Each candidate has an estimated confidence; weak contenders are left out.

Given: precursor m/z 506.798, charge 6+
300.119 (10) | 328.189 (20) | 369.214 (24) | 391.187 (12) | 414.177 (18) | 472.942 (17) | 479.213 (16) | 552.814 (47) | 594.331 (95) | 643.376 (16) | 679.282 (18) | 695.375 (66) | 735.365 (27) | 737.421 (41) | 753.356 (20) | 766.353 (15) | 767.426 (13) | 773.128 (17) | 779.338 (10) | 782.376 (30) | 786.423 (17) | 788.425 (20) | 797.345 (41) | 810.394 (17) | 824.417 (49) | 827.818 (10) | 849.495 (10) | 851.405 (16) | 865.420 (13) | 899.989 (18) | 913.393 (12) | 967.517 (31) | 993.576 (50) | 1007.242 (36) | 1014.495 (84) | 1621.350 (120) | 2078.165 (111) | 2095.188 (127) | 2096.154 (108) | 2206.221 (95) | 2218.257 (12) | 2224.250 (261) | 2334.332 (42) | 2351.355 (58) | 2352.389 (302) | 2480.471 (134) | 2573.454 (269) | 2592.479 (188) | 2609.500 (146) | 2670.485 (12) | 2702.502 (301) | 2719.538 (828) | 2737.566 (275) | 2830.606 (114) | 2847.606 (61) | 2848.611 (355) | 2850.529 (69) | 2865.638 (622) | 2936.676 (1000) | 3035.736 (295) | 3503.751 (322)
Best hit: VAKQEKKKKKTGRAKRRMQYNRRF
Match confidence: 90%
Chemical formula: C131H231N49O32S | Explained intensity: 68% | Bond coverage: 9 of 23 | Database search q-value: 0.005 | From protein: Ubiquitin-like FUBI-ribosomal protein eS30 fusion protein (FAU, P62861) | Protein's organism: Homo sapiens | Precursor neutral mass: 3034.744 Da
Fragment matches:
300.119 (10) [?] | 328.189 (20) [?] | 369.214 (24) [?] | 391.187 (12) [?] | 414.177 (18) [?] | 472.942 (17) [?] | 479.213 (16) [?] | 552.814 (47) [?] | 594.331 (95) [?] | 643.376 (16) [?] | 679.282 (18) [?] | 695.375 (66) [?] | 735.365 (27) [?] | 737.421 (41) [?] | 753.356 (20) [?] | 766.353 (15) [?] | 767.426 (13) [?] | 773.128 (17) [?] | 779.338 (10) [?] | 782.376 (30) [?] | 786.423 (17) [?] | 788.425 (20) [?] | 797.345 (41) [?] | 810.394 (17) [?] | 824.417 (49) [?] | 827.818 (10) [?] | 849.495 (10) [?] | 851.405 (16) [?] | 865.420 (13) [?] | 899.989 (18) [?] | 913.393 (12) [?] | 967.517 (31) [?] | 993.576 (50) [?] | 1007.242 (36) [?] | 1014.495 (84) [y7] | 1621.350 (120) [?] | 2078.165 (111) [y16-H2O] | 2095.188 (127) [?] | 2096.154 (108) [y16] | 2206.221 (95) [y17-H2O] | 2218.257 (12) [?] | 2224.250 (261) [y17] | 2334.332 (42) [y18-H2O] | 2351.355 (58) [?] | 2352.389 (302) [y18] | 2480.471 (134) [y19] | 2573.454 (269) [?] | 2592.479 (188) [y20-NH3] | 2609.500 (146) [y20] | 2670.485 (12) [?] | 2702.502 (301) [?] | 2719.538 (828) [y21-H2O] | 2737.566 (275) [y21] | 2830.606 (114) [?] | 2847.606 (61) [y22-H2O] | 2848.611 (355) [y22-NH3] | 2850.529 (69) [?] | 2865.638 (622) [y22] | 2936.676 (1000) [y23] | 3035.736 (295) [parent] | 3503.751 (322) [?]

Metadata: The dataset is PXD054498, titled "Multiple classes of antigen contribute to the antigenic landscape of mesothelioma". Sample species: Homo sapiens. These are peptides measured without any protease digest. Spectra from Bruker Daltonics timsTOF series.